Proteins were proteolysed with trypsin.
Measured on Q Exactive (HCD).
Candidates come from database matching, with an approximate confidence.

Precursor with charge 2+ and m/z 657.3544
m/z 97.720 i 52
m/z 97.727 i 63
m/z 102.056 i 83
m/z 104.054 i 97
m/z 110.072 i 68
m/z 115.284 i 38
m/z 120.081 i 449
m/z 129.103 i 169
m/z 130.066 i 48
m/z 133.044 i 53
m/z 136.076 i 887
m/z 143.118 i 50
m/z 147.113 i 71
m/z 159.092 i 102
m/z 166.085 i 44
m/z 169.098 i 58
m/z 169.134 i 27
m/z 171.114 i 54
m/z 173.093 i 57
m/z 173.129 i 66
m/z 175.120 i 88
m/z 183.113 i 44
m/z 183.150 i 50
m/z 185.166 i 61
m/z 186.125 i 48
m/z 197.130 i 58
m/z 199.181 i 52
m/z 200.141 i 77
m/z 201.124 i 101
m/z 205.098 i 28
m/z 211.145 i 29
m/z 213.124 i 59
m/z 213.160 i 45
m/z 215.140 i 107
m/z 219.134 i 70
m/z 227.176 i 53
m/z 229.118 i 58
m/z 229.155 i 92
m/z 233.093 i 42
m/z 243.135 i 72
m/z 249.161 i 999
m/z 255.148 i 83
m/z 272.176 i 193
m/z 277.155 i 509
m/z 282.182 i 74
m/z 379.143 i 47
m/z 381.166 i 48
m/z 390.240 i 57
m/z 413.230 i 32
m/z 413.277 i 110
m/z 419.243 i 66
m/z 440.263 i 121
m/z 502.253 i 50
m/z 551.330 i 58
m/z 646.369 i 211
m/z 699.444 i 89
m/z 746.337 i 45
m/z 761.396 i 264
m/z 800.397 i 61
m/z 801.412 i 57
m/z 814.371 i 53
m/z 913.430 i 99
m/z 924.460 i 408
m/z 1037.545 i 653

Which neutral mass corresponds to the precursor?
Subtract 1.00728 from the m/z and multiply the result by 2: 1312.694 Da.

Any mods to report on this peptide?
No modification to report.

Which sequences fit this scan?
YILYDLNFPR, 0.99

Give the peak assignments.
120.081,F immonium
136.076,Y immonium
175.120,y1
199.181,internal IL-CO
201.124,internal DL-CO
227.176,internal IL
229.118,internal DL
249.161,a2
255.148,y2-NH3
272.176,y2
277.155,b2
390.240,b3
419.243,y3
646.369,y5
761.396,y6
924.460,y7
1037.545,y8